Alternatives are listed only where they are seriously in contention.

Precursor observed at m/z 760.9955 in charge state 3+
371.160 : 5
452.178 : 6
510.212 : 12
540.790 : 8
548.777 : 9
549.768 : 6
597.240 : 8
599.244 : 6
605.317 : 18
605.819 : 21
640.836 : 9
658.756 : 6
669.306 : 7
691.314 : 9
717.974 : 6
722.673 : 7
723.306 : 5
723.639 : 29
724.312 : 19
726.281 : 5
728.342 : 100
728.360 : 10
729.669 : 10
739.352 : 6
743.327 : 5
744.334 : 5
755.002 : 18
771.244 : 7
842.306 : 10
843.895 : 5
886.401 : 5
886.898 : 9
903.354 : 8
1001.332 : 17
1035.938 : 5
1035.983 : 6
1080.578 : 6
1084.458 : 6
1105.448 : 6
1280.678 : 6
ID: LPTERPC[+57.0215]LLEAC[+57.0215]DESPAS[+79.9663]R
Certainty: medium
Runners-up: LPTERPC[+57.0215]LLEAC[+57.0215]DES[+79.9663]PASR - very low
From protein: ADAMTS-like protein 3 (ADAMTSL3, P82987)
Annotated peaks under the best match: precursor-H3PO4+++ = 728.34 | b10++ isotope = 605.82 | b10++ = 605.32 | precursor-H2O+++ = 755.00 | y8+ = 1001.33 | y4+ = 510.21 | b15++ isotope = 886.90 | b11++ = 640.84 | y8-H3PO4+ = 903.35 | y5+ = 597.24 | b9++ = 540.79 | b9+ = 1080.58 | y18++ = 1084.46 | b11+ = 1280.68 | y8-H3PO4++ = 452.18 | y6+ = 726.28 | b15++ = 886.40 | y17++ = 1035.94 | y18+++ = 723.31 | y7-H3PO4+ = 743.33

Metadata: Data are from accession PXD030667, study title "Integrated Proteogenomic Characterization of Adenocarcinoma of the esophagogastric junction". This sample is of Homo sapiens origin. Digestion: trypsin. MS used: autoflex.